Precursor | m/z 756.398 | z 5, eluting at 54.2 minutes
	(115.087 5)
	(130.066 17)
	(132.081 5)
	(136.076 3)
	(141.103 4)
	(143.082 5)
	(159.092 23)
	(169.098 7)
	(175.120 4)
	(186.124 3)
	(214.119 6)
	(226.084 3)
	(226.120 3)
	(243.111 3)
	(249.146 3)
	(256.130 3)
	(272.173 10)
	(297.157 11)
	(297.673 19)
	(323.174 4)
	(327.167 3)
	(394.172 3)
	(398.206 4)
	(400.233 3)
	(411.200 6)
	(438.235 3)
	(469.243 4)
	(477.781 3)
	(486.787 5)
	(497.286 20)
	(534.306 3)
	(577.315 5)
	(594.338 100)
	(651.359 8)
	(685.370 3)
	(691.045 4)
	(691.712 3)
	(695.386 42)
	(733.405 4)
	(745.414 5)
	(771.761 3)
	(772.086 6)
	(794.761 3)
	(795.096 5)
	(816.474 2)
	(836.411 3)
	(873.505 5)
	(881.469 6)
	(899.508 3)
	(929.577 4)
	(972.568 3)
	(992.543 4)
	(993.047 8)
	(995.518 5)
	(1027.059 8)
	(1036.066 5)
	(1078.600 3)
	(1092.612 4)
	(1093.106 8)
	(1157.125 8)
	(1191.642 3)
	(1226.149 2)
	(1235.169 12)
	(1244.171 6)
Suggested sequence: AAALFRDKVVALAEGREWSLESSPAQNWTPPQPR (confidence 99%)
Modifications: none
Calculated mass: 3776.9387 Da
Bonds covered: 18 of 33
Species: Homo sapiens
Neutral mass: 3776.954 Da
Order not fixed by the main ion series: L4-K8, V10-E17, P24-Q26
Assignments: y5 = 594.338 | y6 = 695.386 | Imm-W = 159.092 | y4 = 497.286 | y5^2 = 297.673 | int PAQ = 297.157 | y2 = 272.173 | b20^2+i = 1093.106 | b19-H2O^2 = 1027.059 | b21^2 = 1157.125 | b18^2+i = 993.047 | int PA = 169.098 | y7 = 881.469 | int PAQN = 411.200 | b23^2 = 1244.171 | b3 = 214.119 | b8 = 873.505 | b19^2 = 1036.066 | y5-NH3 = 577.315 | a2 = 115.087 | b9^2 = 486.787 | b2 = 143.082 | y8 = 995.518 | b18^2 = 992.543 | b20^2 = 1092.612 | int PPQ = 323.174 | int PA-CO = 141.103 | y1 = 175.120 | b19^3 = 691.045 | int QN = 243.111 | y4^2 = 249.146 | y3 = 400.233 | b9 = 972.568 | int SPA = 256.130 | b22-H2O^2 = 1191.642 | b21^3 = 771.761 | int PQ = 226.120 | a3 = 186.124 | b9-H2O^2 = 477.781 | b17^2 = 899.508

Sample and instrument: Species sampled: Homo sapiens. For digestion, trypsin was used. The method of fragmentation was HCD.